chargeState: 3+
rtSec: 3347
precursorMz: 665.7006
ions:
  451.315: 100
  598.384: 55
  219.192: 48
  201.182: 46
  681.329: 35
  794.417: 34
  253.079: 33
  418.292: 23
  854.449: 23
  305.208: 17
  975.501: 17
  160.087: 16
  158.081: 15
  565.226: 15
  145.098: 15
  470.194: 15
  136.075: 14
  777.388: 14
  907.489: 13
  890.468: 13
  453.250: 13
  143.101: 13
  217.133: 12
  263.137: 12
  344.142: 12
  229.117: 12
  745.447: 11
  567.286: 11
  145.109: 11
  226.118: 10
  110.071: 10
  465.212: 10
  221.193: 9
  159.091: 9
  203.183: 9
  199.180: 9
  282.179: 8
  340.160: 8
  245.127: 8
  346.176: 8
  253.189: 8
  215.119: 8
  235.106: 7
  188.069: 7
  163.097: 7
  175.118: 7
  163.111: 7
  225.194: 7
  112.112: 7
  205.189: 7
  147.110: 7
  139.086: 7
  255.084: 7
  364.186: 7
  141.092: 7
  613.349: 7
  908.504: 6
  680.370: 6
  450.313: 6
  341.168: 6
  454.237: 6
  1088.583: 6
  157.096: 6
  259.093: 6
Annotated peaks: 451.32 [y1]; 598.38 [y2]; 681.33 [b6]; 794.42 [b7]; 975.50 [y5]; 777.39 [b7-NH3]; 907.49 [b8]; 890.47 [b8-NH3]; 453.25 [b4]; 344.14 [int IDD]; 745.45 [y3]; 567.29 [b5]; 340.16 [b3]; 680.37 [int PQLNNL]; 1088.58 [y6]
Shortlist:
- NPQLNNLLIDDFFK[+304.2054] (99%)
Modified residues: an iTRAQ 8-plex tag on K14
Precursor mass error: +1.0 ppm
Share of listed intensity explained: 38%
Bonds covered: 10 of 13
Source protein: 6-phosphogluconate dehydrogenase, decarboxylating (C7M84_002841, A0A423TPQ2)
Residues: 399-412
Taxon: Penaeus vannamei
Measured neutral mass: 1994.080 Da
Order not fixed by the main ion series: N1-Q3

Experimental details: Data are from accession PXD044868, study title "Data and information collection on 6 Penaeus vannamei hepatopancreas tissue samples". The sample derives from Penaeus vannamei. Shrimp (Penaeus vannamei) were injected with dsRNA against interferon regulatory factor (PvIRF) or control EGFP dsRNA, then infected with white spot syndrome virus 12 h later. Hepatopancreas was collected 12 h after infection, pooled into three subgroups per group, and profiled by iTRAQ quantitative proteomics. The peptides come from proteins digested with trypsin. Instrument for these spectra: Q Exactive HF.